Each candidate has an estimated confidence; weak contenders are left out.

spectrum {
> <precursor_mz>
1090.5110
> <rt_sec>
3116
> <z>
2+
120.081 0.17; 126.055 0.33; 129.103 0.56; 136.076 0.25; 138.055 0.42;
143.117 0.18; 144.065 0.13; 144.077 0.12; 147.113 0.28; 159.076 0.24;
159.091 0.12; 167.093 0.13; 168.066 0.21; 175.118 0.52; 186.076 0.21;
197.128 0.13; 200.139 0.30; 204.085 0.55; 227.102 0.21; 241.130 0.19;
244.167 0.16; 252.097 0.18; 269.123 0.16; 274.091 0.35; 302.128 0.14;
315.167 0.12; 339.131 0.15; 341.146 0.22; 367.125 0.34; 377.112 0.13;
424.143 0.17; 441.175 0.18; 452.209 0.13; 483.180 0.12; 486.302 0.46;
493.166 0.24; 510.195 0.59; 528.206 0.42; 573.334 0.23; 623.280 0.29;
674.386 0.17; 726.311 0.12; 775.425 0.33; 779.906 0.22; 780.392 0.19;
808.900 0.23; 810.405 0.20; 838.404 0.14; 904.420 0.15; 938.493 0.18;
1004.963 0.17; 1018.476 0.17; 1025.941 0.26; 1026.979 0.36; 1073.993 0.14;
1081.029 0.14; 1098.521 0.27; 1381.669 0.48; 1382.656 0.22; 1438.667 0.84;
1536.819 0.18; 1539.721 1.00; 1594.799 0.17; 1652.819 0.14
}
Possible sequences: {"[+57.0215]-NPDGSITGPWC[+57.0215]YTTSPTLR": "likely, 65%"}
Observed mass: 2179.007 Da
Fragment annotation:
136.08: Imm-Y
144.08: a1
159.08: int. TG
159.09: Imm-W
175.12: y1
241.13: a2
252.10: b2-NH3
269.12: b2
367.13: b3-NH3
424.14: b4-NH3
441.18: b4
486.30: y4
510.20: b5-H2O
528.21: b5
573.33: y5
623.28: b6-H2O
674.39: y6
775.43: y7
938.49: y8
1004.96: y18 2+
1098.52: y9
1381.67: y11
1438.67: y12
1539.72: y13
1652.82: y14

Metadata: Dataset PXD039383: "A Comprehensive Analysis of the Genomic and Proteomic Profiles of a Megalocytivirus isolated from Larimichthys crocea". This one is from Megalocytivirus sp. Conditions of this sample: strain: FD201807; material: supernatant of virus-infected cells; genome: OQ475017. Cleavage enzyme: trypsin. Peptides were fragmented with HCD and the spectra were recorded on Q Exactive HF.